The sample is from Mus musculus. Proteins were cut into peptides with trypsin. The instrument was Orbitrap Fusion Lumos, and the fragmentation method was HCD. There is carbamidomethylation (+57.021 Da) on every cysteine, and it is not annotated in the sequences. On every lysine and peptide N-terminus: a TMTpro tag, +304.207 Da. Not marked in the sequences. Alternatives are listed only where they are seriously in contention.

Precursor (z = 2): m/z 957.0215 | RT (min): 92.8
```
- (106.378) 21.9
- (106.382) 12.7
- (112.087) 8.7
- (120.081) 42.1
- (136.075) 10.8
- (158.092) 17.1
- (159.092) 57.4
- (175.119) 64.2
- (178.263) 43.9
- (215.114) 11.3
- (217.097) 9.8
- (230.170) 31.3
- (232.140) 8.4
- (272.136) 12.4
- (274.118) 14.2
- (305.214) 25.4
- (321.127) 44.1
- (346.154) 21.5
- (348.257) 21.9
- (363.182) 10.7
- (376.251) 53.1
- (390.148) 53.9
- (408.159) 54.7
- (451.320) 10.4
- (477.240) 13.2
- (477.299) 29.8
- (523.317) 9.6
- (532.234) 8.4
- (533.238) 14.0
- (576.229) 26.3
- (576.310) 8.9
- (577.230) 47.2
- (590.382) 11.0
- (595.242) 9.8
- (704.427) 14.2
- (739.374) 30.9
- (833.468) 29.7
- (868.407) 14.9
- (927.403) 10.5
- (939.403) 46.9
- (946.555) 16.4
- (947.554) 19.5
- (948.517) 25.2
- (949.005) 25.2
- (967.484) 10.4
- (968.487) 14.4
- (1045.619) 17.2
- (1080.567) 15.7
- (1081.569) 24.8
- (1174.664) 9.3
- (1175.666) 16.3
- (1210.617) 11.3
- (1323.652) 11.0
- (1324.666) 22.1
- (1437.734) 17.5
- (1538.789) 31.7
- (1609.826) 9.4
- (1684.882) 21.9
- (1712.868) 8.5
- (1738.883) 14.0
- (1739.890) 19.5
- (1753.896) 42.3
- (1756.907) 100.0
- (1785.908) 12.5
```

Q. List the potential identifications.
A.
1. ATLNELVEYVSTNR (confidence 0.99)

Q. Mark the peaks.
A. immonium R-NH3 = 112.087 | immonium Y = 136.075 | y1-NH3 = 158.092 | y1 = 175.119 | y2-NH3 = 272.136 | cleaved tag = 305.214 | a1 = 348.257 | b1 = 376.251 | y4 = 477.240 | b2 = 477.299 | y5 = 576.310 | b3 = 590.382 | b4 = 704.427 | y6 = 739.374 | b5 = 833.468 | y7 = 868.407 | b6 = 946.555 | b6 isotope = 947.554 | y8 = 967.484 | b7 = 1045.619 | y9 = 1080.567 | b8 = 1174.664 | y11 = 1323.652